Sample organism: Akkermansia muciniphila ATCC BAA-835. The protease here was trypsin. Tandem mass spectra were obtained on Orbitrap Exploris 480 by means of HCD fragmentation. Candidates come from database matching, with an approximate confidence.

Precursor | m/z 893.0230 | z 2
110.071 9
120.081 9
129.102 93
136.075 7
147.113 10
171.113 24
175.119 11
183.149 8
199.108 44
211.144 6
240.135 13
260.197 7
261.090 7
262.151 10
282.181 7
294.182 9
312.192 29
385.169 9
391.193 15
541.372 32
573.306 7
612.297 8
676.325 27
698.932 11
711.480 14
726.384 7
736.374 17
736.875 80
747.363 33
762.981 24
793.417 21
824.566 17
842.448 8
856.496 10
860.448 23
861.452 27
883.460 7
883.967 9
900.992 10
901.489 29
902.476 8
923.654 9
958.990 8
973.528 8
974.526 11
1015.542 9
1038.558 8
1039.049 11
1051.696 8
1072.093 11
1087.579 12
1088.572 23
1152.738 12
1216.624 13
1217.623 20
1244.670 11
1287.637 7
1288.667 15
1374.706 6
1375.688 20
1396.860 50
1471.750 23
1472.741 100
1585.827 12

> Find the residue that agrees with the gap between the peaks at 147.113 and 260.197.
Gap: 113.084 | Match: leucine or isoleucine (L/I) | Residue mass: 113.084

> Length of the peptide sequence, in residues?
Peptide length = 16 residues.

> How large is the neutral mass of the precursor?
From (m/z − 1.00728) × 2 we get 1784.031 Da.

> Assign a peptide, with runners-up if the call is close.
{"MEKPFTQVLGLPALLK": 0.99}

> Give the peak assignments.
immonium F 120.081; y1-H2O 129.102; y1 147.113; y2 260.197; b2 261.090; y5 541.372; y13²⁺ 698.932; y7 711.480; y14²⁺ 762.981; y8 824.566; y10 1051.696; y11 1152.738; b11 1244.670; y13 1396.860
Looks chimeric with: TPLPSAENLLAGLDESR (2+), giving y1 175.119; b2 199.108; y2 262.151; b3 312.192; y3 391.193; y6 676.325; y7 747.363; y8 860.448; y9 973.528; y10 1087.579; y11 1216.624; y14 1471.750